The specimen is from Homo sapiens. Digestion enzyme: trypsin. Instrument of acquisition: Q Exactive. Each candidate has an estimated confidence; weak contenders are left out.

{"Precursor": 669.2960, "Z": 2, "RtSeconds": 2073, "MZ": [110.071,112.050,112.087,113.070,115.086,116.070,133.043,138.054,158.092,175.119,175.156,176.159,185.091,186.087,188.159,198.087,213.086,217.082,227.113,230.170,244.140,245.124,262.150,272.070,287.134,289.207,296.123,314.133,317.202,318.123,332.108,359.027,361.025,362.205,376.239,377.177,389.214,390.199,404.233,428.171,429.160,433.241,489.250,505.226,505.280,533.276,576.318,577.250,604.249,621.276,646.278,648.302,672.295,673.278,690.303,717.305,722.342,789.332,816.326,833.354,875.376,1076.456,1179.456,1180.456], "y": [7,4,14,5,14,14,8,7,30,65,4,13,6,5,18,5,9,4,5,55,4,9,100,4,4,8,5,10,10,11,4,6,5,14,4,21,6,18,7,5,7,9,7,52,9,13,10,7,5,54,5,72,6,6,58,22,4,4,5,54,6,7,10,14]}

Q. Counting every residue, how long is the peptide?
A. Residues: 9.

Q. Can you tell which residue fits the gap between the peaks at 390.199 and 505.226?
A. Here the gap is 115.027, a match for aspartate (D) with its residue mass of 115.027.

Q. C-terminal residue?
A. That is arginine (R).

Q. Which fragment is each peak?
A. 175.119 [y1]; 621.276 [y5]; 833.354 [y7]; 390.199 [b1]; 505.226 [b2]; 717.305 [b4]; 875.376 [b6]; 158.092 [y1-NH3]; 318.123 [y2-NH3]; 604.249 [y5-NH3]; 816.326 [y7-NH3]; 362.205 [a1]; 287.134 [internal TGQ]; 296.123 [internal PDT-H2O]; 314.133 [internal PDT]; 429.160 [internal DPDT]; 112.087 [imm. R-NH3]; 133.043 [imm. C(cam)]; 230.170 [whole tag]

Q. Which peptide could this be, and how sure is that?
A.
  [TMT6plex]-C[Carbamidomethyl]DPDTGQC[Carbamidomethyl]R (90%)

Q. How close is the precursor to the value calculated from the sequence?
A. The calculated value is m/z 669.2924, and the resulting error is +5.4 ppm.

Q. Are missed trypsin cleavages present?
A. Count: 0.